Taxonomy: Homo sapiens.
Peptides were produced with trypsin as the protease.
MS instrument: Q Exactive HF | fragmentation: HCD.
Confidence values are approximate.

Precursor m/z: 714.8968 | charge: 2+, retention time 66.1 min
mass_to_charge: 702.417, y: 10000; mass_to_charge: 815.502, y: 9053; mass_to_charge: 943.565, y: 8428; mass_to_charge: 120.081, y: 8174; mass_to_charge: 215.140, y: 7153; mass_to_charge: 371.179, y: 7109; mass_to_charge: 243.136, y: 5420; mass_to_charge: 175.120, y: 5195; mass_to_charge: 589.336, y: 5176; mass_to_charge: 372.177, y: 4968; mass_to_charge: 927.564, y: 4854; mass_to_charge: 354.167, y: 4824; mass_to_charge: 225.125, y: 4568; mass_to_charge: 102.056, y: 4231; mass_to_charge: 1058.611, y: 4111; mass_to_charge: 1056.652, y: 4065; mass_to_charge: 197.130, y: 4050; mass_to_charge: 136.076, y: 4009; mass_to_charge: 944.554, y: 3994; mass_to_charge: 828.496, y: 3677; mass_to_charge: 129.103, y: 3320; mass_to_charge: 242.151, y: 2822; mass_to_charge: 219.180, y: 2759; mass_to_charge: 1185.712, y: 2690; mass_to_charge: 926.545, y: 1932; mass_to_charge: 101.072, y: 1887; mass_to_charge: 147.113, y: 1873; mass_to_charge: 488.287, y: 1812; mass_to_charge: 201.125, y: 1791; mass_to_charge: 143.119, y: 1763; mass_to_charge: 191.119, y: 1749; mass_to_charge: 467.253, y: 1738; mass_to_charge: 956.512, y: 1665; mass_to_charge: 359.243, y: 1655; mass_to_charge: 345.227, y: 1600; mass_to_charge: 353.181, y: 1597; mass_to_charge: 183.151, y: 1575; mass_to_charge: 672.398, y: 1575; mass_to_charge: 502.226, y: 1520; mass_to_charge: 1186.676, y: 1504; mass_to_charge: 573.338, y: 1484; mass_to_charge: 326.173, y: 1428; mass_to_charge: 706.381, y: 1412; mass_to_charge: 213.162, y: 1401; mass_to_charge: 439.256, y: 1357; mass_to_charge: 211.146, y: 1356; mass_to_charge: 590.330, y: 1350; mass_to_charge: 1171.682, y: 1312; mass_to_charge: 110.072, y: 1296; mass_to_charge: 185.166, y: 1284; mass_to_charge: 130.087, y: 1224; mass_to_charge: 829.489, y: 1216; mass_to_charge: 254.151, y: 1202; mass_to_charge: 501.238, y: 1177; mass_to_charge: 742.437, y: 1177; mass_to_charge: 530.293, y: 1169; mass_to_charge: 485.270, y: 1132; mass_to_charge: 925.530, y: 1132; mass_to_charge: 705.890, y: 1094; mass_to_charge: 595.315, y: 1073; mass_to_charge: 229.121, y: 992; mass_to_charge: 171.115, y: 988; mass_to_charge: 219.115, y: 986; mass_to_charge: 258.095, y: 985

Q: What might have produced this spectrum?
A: {"C(cam)PLMVK(fo)VLDAVR": "very likely"}

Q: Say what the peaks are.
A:
175.120 y1
345.227 y3
573.338 y5
672.398 y6
828.496 y7
927.564 y8
1058.611 y9
1171.682 y10
258.095 b2
371.179 b3
502.226 b4
485.270 b8++
705.890 p-H2O++
706.381 p-NH3++